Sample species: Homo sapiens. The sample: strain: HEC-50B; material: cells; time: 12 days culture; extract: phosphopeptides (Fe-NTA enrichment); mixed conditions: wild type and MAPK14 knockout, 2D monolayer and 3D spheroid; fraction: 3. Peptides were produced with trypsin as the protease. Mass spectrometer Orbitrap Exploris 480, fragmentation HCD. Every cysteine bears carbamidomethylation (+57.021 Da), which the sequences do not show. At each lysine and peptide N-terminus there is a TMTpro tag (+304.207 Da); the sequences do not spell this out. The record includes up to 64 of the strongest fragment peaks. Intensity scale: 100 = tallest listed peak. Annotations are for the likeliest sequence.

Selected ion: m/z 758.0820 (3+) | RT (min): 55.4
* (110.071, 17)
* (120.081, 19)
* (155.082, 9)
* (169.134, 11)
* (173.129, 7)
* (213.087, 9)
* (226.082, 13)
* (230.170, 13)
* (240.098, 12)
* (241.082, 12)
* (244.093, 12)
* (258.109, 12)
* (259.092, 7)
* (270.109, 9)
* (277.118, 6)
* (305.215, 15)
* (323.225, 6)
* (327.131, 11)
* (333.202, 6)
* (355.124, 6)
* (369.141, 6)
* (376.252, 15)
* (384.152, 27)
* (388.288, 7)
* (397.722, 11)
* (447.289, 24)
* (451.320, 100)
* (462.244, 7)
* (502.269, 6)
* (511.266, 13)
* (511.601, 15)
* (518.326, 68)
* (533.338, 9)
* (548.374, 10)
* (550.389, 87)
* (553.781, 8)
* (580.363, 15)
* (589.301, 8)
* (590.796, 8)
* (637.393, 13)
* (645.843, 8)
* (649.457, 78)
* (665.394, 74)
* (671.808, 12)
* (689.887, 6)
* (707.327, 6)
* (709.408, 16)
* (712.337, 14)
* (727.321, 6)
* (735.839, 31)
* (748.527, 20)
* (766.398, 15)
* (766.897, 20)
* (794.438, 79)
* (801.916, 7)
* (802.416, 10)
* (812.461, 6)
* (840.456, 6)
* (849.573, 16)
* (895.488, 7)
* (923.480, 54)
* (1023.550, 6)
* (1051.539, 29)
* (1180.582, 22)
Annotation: 451.32 y1 +K; 550.39 y2 +V; 649.46 y3 +V; 748.53 y4 +V; 849.57 y5 +T; 376.25 b1 +A; 447.29 b2 +A; 518.33 b3 +A; 665.39 b4 +F; 794.44 b5 +E; 923.48 b6 +E; 1051.54 b7 +Q; 1180.58 b8 +E; 895.49 a6; 1023.55 a7; 226.08 EN-H2O internal; 240.10 EQ-H2O internal; 241.08 EE-H2O internal; 244.09 EN internal; 258.11 EQ internal; 259.09 EE internal; 277.12 FE internal; 120.08 imm F; 305.22 whole tag
Interpretation: AAAFEEQENETVVVK
Probability: 99%
Chemical formula: C88[13C]14H164N20[15N]4O33
Precursor error: -0.1 ppm
Cleavages seen: 13 of 14
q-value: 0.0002
Taxon: Homo sapiens
Neutral mass: 2271.224 Da
Stretches of unproven order: N9-E10